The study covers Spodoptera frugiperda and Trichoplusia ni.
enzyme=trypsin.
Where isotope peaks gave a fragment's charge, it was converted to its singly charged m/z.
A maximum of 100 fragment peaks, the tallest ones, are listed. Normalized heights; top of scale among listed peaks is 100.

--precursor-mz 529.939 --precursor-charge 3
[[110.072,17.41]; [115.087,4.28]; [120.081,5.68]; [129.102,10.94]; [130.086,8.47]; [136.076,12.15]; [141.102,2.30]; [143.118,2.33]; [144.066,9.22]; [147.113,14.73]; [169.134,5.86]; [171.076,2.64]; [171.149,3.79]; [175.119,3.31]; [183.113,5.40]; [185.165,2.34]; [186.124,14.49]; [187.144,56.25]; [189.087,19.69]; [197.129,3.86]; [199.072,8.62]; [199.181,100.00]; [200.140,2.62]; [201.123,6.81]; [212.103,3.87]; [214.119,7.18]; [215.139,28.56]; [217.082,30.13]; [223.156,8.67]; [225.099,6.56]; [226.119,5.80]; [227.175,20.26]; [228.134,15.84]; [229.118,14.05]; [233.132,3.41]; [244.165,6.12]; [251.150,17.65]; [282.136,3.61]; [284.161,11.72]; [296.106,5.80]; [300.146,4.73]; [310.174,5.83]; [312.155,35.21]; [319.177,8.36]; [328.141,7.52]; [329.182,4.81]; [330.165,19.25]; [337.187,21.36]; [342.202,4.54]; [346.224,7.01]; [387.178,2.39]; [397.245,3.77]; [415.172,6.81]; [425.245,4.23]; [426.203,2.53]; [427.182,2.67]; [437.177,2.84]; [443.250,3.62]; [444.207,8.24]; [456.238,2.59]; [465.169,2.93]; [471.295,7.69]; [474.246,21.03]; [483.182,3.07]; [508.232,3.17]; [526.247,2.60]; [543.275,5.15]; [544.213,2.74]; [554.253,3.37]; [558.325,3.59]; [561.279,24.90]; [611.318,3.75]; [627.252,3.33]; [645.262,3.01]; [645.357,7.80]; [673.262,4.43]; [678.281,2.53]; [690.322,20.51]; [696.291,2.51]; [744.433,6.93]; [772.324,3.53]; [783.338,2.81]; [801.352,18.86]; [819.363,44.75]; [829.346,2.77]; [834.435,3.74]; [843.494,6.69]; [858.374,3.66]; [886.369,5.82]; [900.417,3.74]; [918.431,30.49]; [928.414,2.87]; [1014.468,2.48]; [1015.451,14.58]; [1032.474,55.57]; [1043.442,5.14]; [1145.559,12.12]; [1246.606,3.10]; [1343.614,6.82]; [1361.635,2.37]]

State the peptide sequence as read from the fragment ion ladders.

Given a precursor m/z of 529.939 and a charge of 3+, the neutral mass equals 1586.795 Da.

For the y series, read from the C-terminus and start from water plus a proton (19.018):
y1 147.113: +128.095 = K
y2 337.187: +190.074 = W(+3.99)
y3 474.246: +137.059 = H
y4 561.279: +87.033 = S
y5 690.322: +129.043 = E
y6 819.363: +129.041 = E
y7 918.431: +99.068 = V
y8 1032.474: +114.043 = N
y9 1145.559: +113.085 = L/I
y10 1246.606: +101.047 = T
y11 1361.635: +115.029 = D
Beyond the last y ion, up to the whole peptide (MH+): 226.17 = a mass that would fit L/I + L/I

From the N-terminus, the b series, with one proton (1.007) as its origin:
b2 227.175: +226.168 = a mass that would fit L/I + L/I
b3 342.202: +115.027 = D
b4 443.250: +101.048 = T

So far the sequence reads [226.168]DTLNVEESHW(kyn)K, with masses in place of the unread parts. Each L may be isoleucine.

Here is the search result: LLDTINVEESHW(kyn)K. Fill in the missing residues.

The gap of 226.168 is LL, calculated 226.168.
Whole peptide: calculated 1586.794 Da, measured 1586.795.

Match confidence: very likely
Annotated peaks: immonium H at 110.072 | y1-H2O at 129.102 | y1-NH3 at 130.086 | y1 at 147.113 | internal NV-CO at 186.124 | internal TI-CO at 187.144 | internal DT-CO at 189.087 | internal TI-H2O at 197.129 | internal DT-H2O at 199.072 | a2 at 199.181 | internal IN-CO at 200.140 | internal LD-CO at 201.123 | internal NV at 214.119 | internal TI at 215.139 | internal DT at 217.082 | internal SH at 225.099 | b2 at 227.175 | internal IN at 228.134 | internal LD at 229.118 | internal HW(kyn)-CO at 300.146 | internal LDT-H2O at 312.155 | y2-H2O at 319.177 | internal HW(kyn) at 328.141 | internal TIN at 329.182 | internal LDT at 330.165 | y2 at 337.187 | b3 at 342.202 | internal SHW(kyn) at 415.172 | b4 at 443.250 | internal DTIN at 444.207 | y3-H2O at 456.238 | y3 at 474.246 | internal EESH at 483.182 | y8-NH3²⁺ at 508.232 | internal ESHW(kyn) at 544.213 | y4 at 561.279 | y5 at 690.322 | y6-H2O at 801.352 | y6 at 819.363 | y7-H2O at 900.417 | y7 at 918.431 | y8-H2O at 1014.468 | y8-NH3 at 1015.451 | y8 at 1032.474 | y9 at 1145.559 | y10 at 1246.606 | y11-H2O at 1343.614 | y11 at 1361.635